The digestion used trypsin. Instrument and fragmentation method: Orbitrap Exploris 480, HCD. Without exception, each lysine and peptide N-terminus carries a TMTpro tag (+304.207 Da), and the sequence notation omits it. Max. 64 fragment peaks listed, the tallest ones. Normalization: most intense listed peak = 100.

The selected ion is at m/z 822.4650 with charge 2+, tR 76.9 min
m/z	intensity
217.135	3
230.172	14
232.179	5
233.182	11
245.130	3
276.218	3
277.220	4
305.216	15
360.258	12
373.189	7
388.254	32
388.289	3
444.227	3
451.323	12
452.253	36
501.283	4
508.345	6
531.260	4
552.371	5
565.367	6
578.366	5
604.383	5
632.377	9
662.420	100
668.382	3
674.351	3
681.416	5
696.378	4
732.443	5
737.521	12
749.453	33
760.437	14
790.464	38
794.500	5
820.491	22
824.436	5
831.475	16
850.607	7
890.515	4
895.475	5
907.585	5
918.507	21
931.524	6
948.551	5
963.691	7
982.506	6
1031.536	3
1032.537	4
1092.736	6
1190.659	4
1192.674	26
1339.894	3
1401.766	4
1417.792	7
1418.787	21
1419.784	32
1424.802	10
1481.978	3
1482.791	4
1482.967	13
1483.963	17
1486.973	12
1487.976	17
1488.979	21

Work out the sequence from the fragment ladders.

Precursor: m/z 822.4650; charge: 2+; neutral mass: 1642.915 Da.

y ladder, read from the C-terminal end, beginning with water plus a proton (19.018):
y1 451.323: +432.305 = K(+304.21)
y2 508.345: +57.022 = G
y3 565.367: +57.022 = G
y4 662.420: +97.053 = P
y5 749.453: +87.033 = S
y6 820.491: +71.038 = A
y7 948.551: +128.060 = Q
y9 1192.674: +244.123 = a gap (could be F + P, or L/I + M, in either order)
Spacing between the final y ion and MH+: 451.25 = M(+15.99) with the terminal +304.21

b series (read from the N-terminus; start 1.007, a proton):
b1 452.253: +451.246 = M(+15.99) with the terminal +304.21
b3 696.378: +244.125 = a gap (could be F + P, or L/I + M, in either order)
b4 824.436: +128.058 = Q
b5 895.475: +71.039 = A
b6 982.506: +87.031 = S

Partial sequence: M(ox)(244.125 Da)QASPGGK.

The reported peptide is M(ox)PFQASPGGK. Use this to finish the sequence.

The gap of 244.125 is PF, calculated 244.121.
Peptide mass: 1642.900 Da (calculated).

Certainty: almost certain, 99%
Interpreted peaks:
  662.420 y4+
  790.464 prec-CH4SO++
  452.253 b1+
  749.453 y5+
  1192.674 y9+
  820.491 y6+
  918.507 b6-CH4SO+
  831.475 b5-CH4SO+
  305.216 tag ion
  760.437 b4-CH4SO+
  451.323 y1+
  632.377 b3-CH4SO+
  373.189 internal-PFQ
  982.506 b6+
  565.367 y3+
  931.524 y7-NH3+
  508.345 y2+
  948.551 y7+
  895.475 b5+
  824.436 b4+
  531.260 internal-PFQAS
  696.378 b3+
  444.227 internal-PFQA
  668.382 a3+